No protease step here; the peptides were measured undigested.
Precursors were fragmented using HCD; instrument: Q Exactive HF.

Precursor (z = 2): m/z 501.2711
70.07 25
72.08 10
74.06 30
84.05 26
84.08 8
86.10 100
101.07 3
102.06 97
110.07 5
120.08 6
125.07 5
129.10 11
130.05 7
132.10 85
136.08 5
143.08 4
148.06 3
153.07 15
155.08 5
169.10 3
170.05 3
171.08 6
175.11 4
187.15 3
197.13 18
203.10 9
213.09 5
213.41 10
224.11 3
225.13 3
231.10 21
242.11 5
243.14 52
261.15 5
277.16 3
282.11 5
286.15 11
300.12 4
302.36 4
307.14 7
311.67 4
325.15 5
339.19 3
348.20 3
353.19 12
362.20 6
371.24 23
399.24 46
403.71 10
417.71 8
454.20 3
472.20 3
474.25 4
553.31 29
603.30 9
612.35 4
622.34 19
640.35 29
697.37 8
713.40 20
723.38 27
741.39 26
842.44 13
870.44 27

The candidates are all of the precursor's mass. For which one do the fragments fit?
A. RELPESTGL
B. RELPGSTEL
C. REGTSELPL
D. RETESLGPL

B, peptide RELPGSTEL.

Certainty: 0.99
Annotation: 70.07 -> imm(P), 74.06 -> imm(T), 84.05 -> imm(E-H2O), 86.10 -> imm(L/I), 102.06 -> imm(E), 132.10 -> y1, 155.08 -> internal PG, 203.10 -> internal TE-CO, 213.09 -> internal TE-H2O, 224.11 -> internal PGS-H2O, 231.10 -> internal TE, 242.11 -> internal PGS, 243.14 -> y2-H2O, 261.15 -> y2, 277.16 -> b5^2, 286.15 -> b2, 311.67 -> b6-H2O^2, 362.20 -> y3, 371.24 -> a3, 399.24 -> b3, 472.20 -> internal PGSTE, 553.31 -> b5, 603.30 -> y6, 612.35 -> a6, 622.34 -> b6-H2O, 640.35 -> b6, 713.40 -> a7, 723.38 -> b7-H2O, 741.39 -> b7, 842.44 -> a8, 870.44 -> b8